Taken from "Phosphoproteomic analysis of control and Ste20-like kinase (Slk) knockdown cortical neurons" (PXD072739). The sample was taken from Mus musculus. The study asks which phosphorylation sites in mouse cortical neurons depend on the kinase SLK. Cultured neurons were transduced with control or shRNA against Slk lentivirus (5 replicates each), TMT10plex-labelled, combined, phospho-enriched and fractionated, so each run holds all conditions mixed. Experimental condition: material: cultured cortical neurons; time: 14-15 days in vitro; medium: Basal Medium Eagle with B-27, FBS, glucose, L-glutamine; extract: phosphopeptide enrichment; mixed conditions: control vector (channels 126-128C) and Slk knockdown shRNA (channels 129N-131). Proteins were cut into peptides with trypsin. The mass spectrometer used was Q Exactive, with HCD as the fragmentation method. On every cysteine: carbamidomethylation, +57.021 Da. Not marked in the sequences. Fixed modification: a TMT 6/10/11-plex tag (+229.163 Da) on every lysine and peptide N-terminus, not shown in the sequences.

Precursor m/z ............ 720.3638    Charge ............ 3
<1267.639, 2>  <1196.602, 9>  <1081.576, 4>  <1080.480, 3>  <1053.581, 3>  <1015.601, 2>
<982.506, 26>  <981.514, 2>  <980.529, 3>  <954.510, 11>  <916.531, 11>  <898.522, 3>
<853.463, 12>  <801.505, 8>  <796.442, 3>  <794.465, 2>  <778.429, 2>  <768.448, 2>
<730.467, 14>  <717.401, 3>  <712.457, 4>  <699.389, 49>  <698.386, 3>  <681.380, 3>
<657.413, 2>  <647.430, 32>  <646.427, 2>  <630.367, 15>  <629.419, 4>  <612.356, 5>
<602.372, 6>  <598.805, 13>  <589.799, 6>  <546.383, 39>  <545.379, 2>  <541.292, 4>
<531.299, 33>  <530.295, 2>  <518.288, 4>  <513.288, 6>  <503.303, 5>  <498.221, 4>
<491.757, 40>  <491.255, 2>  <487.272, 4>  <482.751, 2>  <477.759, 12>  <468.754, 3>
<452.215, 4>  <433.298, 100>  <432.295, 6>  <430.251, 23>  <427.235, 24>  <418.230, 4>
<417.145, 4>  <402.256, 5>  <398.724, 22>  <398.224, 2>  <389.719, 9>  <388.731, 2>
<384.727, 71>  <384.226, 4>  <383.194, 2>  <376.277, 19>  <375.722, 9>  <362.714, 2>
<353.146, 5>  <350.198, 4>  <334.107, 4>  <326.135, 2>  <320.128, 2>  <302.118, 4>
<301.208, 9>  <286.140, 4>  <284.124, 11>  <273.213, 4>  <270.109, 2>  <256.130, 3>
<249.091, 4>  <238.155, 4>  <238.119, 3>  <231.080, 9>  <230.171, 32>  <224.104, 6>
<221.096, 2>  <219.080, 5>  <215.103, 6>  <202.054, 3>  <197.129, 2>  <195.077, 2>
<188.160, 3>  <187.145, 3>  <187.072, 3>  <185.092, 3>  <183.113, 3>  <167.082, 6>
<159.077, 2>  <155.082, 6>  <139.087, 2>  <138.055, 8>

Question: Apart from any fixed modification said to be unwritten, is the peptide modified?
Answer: Yes. The peptide carries the following: phosphorylation on S5 and oxidation on M12.

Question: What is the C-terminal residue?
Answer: Lysine, i.e. K.

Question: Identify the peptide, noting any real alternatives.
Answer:
- AETVS[+79.9663]PGEVDAM[+15.9949]TLGK (prob. 99%)

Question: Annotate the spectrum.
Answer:
int. PG: 155.082
int. GE-CO: 159.077
int. GE: 187.072
int. VD: 215.103
int. AM[+15.9949]: 219.080
int. M[+15.9949]T-CO: 221.096
cleaved tag: 230.171
int. M[+15.9949]T-H2O: 231.080
int. M[+15.9949]T: 249.091
a1: 273.213
int. PGE: 284.124
int. GEV: 286.140
b1: 301.208
int. AM[+15.9949]T-H2O: 302.118
int. AM[+15.9949]T: 320.128
int. DAM[+15.9949]: 334.107
y1: 376.277
int. PGEV: 383.194
y5-H2O^2: 388.731
a2: 402.256
b2: 430.251
y2: 433.298
int. PGEVD: 498.221
a3: 503.303
b3-H2O: 513.288
b3: 531.299
y3: 546.383
a4: 602.372
b4-H2O: 612.356
y4-H2O: 629.419
b4: 630.367
y4: 647.430
b5-H3PO4: 699.389
y5-CH4SO: 730.467
y5: 794.465
b6-H3PO4: 796.442
y6-CH4SO: 801.505
b7-H3PO4: 853.463
y7-CH4SO: 916.531
y7: 980.529
b8-H3PO4: 982.506
y8-CH4SO: 1015.601
b8: 1080.480
b9-H3PO4: 1081.576
b10-H3PO4: 1196.602
b11-H3PO4: 1267.639

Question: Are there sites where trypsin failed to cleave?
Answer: None were missed.

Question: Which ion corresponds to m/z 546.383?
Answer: That peak, m/z 546.383, is y3: the last 3 residues (LGK), charge 1+.

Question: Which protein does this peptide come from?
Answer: G protein-regulated inducer of neurite outgrowth 1 (Gprin1, Q3UNH4), residues 491 to 506.